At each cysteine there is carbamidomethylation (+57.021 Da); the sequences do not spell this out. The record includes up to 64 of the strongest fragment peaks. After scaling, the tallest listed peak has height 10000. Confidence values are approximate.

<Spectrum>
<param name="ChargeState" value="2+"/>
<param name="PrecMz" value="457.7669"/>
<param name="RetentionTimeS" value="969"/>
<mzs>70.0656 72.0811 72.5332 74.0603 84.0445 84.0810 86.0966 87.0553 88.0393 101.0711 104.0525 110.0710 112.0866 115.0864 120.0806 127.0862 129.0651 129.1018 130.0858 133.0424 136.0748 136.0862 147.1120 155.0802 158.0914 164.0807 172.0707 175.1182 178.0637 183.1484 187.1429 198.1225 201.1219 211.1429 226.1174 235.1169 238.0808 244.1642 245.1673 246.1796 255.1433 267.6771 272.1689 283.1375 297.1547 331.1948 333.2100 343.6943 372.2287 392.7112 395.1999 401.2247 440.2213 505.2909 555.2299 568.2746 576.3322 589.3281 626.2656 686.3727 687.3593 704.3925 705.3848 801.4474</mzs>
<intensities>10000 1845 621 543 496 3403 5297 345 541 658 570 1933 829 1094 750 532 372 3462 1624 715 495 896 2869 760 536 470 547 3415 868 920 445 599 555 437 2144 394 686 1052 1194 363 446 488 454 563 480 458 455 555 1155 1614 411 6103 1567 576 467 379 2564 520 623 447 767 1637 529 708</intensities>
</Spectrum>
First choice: IPQATASVK (99%)
Modifications: none; Chemical formula: C40H71N11O13; Share of listed intensity explained: 64%; Bond coverage: 7 of 8; From protein: D-3-phosphoglycerate dehydrogenase (serA, A0A0K2GHQ9); Location: 119-127; Measured neutral mass: 913.519 Da; Order not shown by the fragments: T5-A6
Ion assignments: {"70.0656": "P immonium", "72.0811": "V immonium", "74.0603": "T immonium", "84.0445": "Q-NH3 immonium", "84.0810": "K-NH3 immonium", "86.0966": "L/I immonium", "101.0711": "Q immonium", "129.1018": "y_1-H2O+", "130.0858": "y_1-NH3+", "147.1120": "y_1+", "183.1484": "a_2+", "198.1225": "int PQ-CO", "211.1429": "b_2+", "226.1174": "int PQ", "246.1796": "y_2+", "297.1547": "int PQA", "333.2100": "y_3+", "343.6943": "y_7-H2O++", "392.7112": "y_8-NH3++", "401.2247": "y_8++", "505.2909": "y_5+", "576.3322": "y_6+", "686.3727": "y_7-H2O+", "687.3593": "y_7-NH3+", "704.3925": "y_7+", "801.4474": "y_8+"}

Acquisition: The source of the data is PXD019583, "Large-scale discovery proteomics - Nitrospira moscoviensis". Source organism: Nitrospira moscoviensis. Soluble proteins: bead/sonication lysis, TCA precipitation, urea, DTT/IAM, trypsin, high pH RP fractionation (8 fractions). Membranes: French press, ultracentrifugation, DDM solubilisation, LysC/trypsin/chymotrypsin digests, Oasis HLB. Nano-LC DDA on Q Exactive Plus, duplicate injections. Conditions of this sample: run type: fraction series; strain: M-1; genome: NZ_CP011801.1; material: cells; medium: NOB mineral salts medium with nitrite; setting: membrane bioreactor, steady state; extract: soluble protein fraction, high pH reversed-phase fractionated; fraction: high pH fraction 3. Proteolysis was carried out with trypsin.